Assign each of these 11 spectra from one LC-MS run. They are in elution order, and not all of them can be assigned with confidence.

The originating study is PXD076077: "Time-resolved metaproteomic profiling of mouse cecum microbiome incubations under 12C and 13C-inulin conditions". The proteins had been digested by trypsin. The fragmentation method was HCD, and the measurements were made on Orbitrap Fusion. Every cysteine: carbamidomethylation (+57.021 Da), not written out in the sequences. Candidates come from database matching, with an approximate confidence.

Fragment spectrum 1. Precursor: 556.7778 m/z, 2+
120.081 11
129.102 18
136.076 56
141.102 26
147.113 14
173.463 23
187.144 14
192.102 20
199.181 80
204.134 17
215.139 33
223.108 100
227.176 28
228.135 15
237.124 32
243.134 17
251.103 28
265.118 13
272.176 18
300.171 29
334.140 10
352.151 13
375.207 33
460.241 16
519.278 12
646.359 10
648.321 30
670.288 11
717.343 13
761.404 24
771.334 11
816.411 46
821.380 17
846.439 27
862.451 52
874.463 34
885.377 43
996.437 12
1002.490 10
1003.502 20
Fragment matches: 147.113 [y1]; 204.134 [y2]; 519.278 [y5]; 648.321 [y6]; 761.404 [y7]; 862.451 [y8]; 251.103 [b2]; 352.151 [b3]; 129.102 [y1-18]; 334.140 [b3-18]; 223.108 [a2]; 136.076 [Imm-Y]
Proposed peptide: SYTIETVDGK
Confidence in the match: 0.99
PTMs: none
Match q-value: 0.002
Neutral mass: 1111.541 Da
Specificity: one end was not made by the enzyme
Order taken from the database: S1-Y2, T6-D8

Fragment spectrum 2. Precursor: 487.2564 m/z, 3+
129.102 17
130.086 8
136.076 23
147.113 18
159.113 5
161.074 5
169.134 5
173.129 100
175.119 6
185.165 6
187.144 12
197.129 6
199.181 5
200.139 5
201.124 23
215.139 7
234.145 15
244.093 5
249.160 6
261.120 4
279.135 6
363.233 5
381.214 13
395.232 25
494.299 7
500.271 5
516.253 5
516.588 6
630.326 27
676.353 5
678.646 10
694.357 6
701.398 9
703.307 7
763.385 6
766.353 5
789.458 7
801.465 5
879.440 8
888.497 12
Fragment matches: 147.113 [y1]; 234.145 [y2]; 381.214 [y3]; 494.299 [y4]; 801.465 [y7]; 888.497 [y8]; 630.326 [y12^2+]; 201.124 [b2]; 129.102 [y1-18]; 130.086 [y1-17]; 500.271 [y9-17^2+]; 173.129 [a2]; 244.093 [internal GGE]
Proposed peptide: SLGGEQSGHIIFSK
Confidence in the match: 0.99
PTMs: none
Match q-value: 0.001
Neutral mass: 1458.747 Da
Specificity: one end was not made by the enzyme
Order taken from the database: S1-L2, G3-Q6, G8-I10

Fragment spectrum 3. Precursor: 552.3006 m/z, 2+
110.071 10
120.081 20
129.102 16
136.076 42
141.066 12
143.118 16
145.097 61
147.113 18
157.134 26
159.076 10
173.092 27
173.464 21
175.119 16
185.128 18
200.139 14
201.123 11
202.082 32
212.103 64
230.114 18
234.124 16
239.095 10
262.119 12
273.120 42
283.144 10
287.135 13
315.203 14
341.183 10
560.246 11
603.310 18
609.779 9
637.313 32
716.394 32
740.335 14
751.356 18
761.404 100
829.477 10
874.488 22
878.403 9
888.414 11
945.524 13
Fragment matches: 147.113 [y1]; 603.310 [y6]; 716.394 [y7]; 829.477 [y8]; 202.082 [b2]; 273.120 [b3]; 129.102 [y1-18]
Proposed peptide: SNALLADVNGK as its M+2 isotope
Confidence in the match: 0.99
PTMs: none
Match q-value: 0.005
Neutral mass: 1102.587 Da (M+2 peak)
Order taken from the database: S1-N2, A6-G10

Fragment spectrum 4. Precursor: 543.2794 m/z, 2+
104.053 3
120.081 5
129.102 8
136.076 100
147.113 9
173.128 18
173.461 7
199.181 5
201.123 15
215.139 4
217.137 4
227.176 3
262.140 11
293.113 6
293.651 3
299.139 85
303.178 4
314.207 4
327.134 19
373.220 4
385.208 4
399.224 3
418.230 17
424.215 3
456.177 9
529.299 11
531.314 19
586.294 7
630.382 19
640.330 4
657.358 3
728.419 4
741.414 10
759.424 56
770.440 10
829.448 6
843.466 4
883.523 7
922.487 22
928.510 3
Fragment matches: 147.113 [y1]; 262.140 [y2]; 418.230 [y4]; 531.314 [y5]; 630.382 [y6]; 759.424 [y7]; 922.487 [y8]; 327.134 [b2]; 456.177 [b3]; 129.102 [y1-18]; 741.414 [y7-18]; 299.139 [a2]; 293.113 [internal YE]; 385.208 [internal LGVD]; 399.224 [internal EVLG]; 136.076 [Imm-Y]
Proposed peptide: YYEVLGVDK
Confidence in the match: 0.99
PTMs: none
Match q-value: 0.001
Neutral mass: 1084.544 Da
Specificity: one end was not made by the enzyme
Order taken from the database: G6-V7

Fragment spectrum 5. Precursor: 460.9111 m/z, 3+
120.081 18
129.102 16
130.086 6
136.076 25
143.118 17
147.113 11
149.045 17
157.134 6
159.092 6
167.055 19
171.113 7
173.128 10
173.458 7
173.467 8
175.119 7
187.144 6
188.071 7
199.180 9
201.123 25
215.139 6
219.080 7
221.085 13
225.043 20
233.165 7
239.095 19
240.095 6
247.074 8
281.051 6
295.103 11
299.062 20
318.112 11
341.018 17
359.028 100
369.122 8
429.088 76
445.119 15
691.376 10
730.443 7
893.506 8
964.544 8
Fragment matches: 147.113 [y1]; 730.443 [y6]; 893.506 [y7]; 964.544 [y8]; 171.113 [b2]; 129.102 [y1-18]; 130.086 [y1-17]; 143.118 [a2]; 136.076 [Imm-Y]
Proposed peptide: VADMAYDIINKK
Confidence in the match: 0.90
PTMs: none
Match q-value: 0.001
Neutral mass: 1379.711 Da
Specificity: one end was not made by the enzyme
Order taken from the database: V1-A2, D3-M4, D7-K11

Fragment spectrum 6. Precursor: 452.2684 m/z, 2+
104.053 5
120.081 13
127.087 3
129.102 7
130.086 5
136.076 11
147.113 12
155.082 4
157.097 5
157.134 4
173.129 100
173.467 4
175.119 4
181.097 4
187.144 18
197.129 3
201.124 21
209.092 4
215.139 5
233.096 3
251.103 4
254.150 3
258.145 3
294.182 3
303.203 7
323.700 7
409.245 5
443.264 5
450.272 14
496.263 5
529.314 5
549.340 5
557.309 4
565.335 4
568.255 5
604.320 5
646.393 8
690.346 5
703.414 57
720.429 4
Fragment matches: 147.113 [y1]; 303.203 [y3]; 450.272 [y4]; 549.340 [y5]; 646.393 [y6]; 323.700 [y6^2+]; 703.414 [y7]; 201.124 [b2]; 258.145 [b3]; 129.102 [y1-18]; 130.086 [y1-17]; 173.129 [a2]; 443.264 [p-18^2+]; 127.087 [internal GP-28]; 155.082 [internal GP]; 157.097 [internal GV]; 197.129 [internal PV]; 254.150 [internal GPV]; 120.081 [Imm-F]
Proposed peptide: SLGPVFGVK
Confidence in the match: 0.99
PTMs: none
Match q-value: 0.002
Neutral mass: 902.522 Da
Specificity: one end was not made by the enzyme
Order taken from the database: S1-L2, G7-V8

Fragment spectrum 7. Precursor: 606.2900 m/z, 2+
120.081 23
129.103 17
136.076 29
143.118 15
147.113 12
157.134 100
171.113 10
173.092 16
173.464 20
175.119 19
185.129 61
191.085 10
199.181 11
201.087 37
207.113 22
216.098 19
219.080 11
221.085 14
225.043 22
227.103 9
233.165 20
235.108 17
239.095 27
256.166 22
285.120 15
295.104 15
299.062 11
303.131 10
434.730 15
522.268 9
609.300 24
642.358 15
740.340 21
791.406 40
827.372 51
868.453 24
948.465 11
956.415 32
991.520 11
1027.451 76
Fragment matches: 175.119 [y1]; 522.268 [y4]; 609.300 [y5]; 740.340 [y6]; 827.372 [y7]; 956.415 [y8]; 1027.451 [y9]; 185.129 [b2]; 256.166 [b3]; 157.134 [a2]; 173.092 [internal AE-28]; 191.085 [internal SM-28]; 201.087 [internal AE]; 219.080 [internal SM]; 120.081 [Imm-F]
Proposed peptide: ALAESMSAFER
Confidence in the match: 0.99
PTMs: none
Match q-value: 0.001
Neutral mass: 1210.565 Da
Specificity: one end was not made by the enzyme
Order taken from the database: A1-L2, A8-E10

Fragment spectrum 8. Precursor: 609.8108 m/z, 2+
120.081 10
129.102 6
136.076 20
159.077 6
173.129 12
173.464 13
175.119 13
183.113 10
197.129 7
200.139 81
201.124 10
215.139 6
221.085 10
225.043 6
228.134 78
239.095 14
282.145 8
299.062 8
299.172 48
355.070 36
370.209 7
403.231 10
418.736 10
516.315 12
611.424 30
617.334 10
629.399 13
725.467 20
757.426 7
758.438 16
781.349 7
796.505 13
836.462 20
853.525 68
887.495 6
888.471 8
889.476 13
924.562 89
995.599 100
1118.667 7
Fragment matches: -
Proposed peptide: no peptide assigned
Neutral mass: 1217.607 Da

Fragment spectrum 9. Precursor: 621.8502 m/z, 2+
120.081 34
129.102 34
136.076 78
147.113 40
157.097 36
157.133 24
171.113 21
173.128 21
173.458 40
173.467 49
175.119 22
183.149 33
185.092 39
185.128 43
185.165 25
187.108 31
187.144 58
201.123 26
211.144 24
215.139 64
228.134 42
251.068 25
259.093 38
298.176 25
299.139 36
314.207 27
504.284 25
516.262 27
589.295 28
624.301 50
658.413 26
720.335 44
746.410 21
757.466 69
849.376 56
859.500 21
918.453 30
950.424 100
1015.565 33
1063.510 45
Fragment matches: 147.113 [y1]; 658.413 [y6]; 1015.565 [y9]; 228.134 [b2]; 129.102 [y1-18]
Proposed peptide: INEEVEIVGIK
Confidence in the match: 0.55
Neutral mass: 1241.686 Da

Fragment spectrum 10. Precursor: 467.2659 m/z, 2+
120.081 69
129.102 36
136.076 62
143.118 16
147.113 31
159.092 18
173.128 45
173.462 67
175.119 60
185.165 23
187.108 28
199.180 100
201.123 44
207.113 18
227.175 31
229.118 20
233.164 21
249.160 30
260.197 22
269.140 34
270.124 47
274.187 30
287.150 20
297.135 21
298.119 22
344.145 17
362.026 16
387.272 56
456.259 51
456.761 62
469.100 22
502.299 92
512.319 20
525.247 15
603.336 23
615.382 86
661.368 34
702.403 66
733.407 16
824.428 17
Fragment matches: 147.113 [y1]; 260.197 [y2]; 702.403 [y6]; 229.118 [b2]; 129.102 [y1-18]; 201.123 [a2]; 456.761 [p-18^2+]
Proposed peptide: LDIEEAIK as its M+3 isotope
Confidence in the match: 0.45
Could also be: VEVEDVIK as its M+3 isotope (prob. 0.05)
The evidence is split between these peptides.
Neutral mass: 932.517 Da (M+3 peak)

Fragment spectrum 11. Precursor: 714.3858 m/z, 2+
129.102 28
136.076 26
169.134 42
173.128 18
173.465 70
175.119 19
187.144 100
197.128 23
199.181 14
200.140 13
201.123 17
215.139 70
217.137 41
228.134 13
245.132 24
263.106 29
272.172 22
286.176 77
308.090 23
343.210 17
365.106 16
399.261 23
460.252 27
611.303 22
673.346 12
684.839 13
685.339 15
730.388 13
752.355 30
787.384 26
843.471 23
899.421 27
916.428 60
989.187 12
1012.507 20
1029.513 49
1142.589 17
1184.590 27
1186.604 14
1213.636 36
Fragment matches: 175.119 [y1]; 460.252 [y4]; 752.355 [y6]; 899.421 [y7]; 1012.507 [y8]; 1184.590 [y10]; 136.076 [Imm-Y]
Proposed peptide: KLATLFYEPSTR as its M+2 isotope
Confidence in the match: 0.90
PTMs: none
Neutral mass: 1426.757 Da (M+2 peak)
Order taken from the database: K1-L2, A3-T4, Y7-E8, P9-T11